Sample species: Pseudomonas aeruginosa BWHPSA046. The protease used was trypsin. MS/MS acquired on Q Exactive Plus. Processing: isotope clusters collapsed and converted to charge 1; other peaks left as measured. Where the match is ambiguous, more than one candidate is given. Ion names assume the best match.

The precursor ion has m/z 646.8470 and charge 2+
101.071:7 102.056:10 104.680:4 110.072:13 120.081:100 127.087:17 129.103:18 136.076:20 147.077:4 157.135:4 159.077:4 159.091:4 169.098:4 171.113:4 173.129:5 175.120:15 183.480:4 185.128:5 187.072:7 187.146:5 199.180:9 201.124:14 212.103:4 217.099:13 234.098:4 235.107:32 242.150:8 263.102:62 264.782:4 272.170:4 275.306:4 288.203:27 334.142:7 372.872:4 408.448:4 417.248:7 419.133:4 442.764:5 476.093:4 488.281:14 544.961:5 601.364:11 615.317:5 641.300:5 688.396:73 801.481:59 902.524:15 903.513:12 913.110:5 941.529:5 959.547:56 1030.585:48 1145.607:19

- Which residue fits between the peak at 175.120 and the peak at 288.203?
  Observed difference: 113.083. Matching residue: leucine or isoleucine (L/I). Residue mass: 113.084.

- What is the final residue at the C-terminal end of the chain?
  Residue: arginine (R).

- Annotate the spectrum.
  175.120: y_1 +R | 288.203: y_2 +L | 417.248: y_3 +E | 488.281: y_4 +A | 601.364: y_5 +L | 688.396: y_6 +S | 801.481: y_7 +L | 902.524: y_8 +T | 959.547: y_9 +G | 1030.585: y_10 +A | 1145.607: y_11 +D | 263.102: b_2 +FD | 334.142: b_3 +A | 442.764: y_8-H2O 2+ | 941.529: y_9-H2O | 235.107: a_2 | 157.135: int LA-CO | 159.077: int GT | 173.129: int LS-CO | 185.128: int LA | 187.072: int DA | 201.124: int LS | 102.056: immonium E | 120.081: immonium F

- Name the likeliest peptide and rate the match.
  FDAGTLSLAELR (0.99)

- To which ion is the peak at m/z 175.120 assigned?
  m/z: 175.120 | Ion: y_1 | Description: the last residue (R), charge 1+

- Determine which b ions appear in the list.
  b2 and b3.

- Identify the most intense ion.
  The annotation at m/z 120.081 is immonium F, which stands for the immonium ion of phenylalanine.